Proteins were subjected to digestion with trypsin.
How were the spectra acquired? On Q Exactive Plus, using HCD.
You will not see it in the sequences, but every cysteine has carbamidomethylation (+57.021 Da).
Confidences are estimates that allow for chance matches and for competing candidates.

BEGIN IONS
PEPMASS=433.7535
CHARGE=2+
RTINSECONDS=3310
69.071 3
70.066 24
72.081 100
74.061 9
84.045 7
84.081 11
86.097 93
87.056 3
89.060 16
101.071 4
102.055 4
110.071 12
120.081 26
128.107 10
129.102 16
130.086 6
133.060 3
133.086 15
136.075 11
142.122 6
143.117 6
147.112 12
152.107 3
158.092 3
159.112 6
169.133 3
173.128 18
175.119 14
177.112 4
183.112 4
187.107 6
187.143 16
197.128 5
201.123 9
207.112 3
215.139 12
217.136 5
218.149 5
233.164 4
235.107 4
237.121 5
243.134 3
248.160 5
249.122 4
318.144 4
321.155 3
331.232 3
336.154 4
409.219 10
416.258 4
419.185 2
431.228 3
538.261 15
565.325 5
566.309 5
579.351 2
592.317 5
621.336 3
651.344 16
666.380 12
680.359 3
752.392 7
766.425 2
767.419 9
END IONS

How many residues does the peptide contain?
8 residues long.

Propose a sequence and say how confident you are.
{"VTSFTLAK": "99%"}

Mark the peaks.
m/z 72.081: Imm-V
m/z 86.097: Imm-L/I
m/z 120.081: Imm-F
m/z 173.128: a2
m/z 129.102: y1-H2O
m/z 187.143: internal TL-CO
m/z 666.380: y6
m/z 215.139: internal TL
m/z 147.112: y1
m/z 84.081: Imm-K-NH3
m/z 74.061: Imm-T
m/z 201.123: b2
m/z 130.086: y1-NH3
m/z 218.149: y2
m/z 197.128: internal TL-H2O
m/z 318.144: internal TSF-H2O
m/z 249.122: internal FT
m/z 336.154: internal TSF
m/z 183.112: b2-H2O
m/z 235.107: internal SF
m/z 331.232: y3
m/z 207.112: internal SF-CO
m/z 579.351: y5